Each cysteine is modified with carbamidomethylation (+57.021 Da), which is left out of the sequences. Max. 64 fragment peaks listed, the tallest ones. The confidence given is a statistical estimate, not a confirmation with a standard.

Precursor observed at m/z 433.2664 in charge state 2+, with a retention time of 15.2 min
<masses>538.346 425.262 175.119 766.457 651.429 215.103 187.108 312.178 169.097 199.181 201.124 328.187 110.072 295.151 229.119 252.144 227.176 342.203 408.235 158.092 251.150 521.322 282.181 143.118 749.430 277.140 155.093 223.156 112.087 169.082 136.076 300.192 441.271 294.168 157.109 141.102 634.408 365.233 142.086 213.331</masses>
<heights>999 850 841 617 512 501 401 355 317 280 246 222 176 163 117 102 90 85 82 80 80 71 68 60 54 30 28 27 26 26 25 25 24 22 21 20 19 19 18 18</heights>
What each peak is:
| m/z | ion |
|---|---|
| 175.119 | y1 +R |
| 312.178 | y2 +H |
| 425.262 | y3 +L |
| 538.346 | y4 +L |
| 651.429 | y5 +I |
| 766.457 | y6 +D |
| 215.103 | b2 +VD |
| 328.187 | b3 +I |
| 441.271 | b4 +L |
| 157.109 | y1-18 |
| 158.092 | y1-17 |
| 294.168 | y2-18 |
| 295.151 | y2-17 |
| 408.235 | y3-17 |
| 521.322 | y4-17 |
| 634.408 | y5-17 |
| 749.430 | y6-17 |
| 187.108 | a2 |
| 300.192 | a3 |
| 199.181 | int(IL-28) |
| 201.124 | int(DI-28) |
| 223.156 | int(LH-28) |
| 227.176 | int(IL) |
| 229.119 | int(DI) |
| 251.150 | int(LH) |
| 342.203 | int(DIL) |
| 110.072 | immonium H |
| 112.087 | immonium R-17 |
Proposed peptides:
1. VDILLHR, probability 99%
Modified residues: none
Calculated monoisotopic mass: 864.5181 Da
Share of listed intensity explained: 91%
Neutral mass: 864.518 Da

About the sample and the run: The sample was digested using trypsin. Recorded on Q Exactive.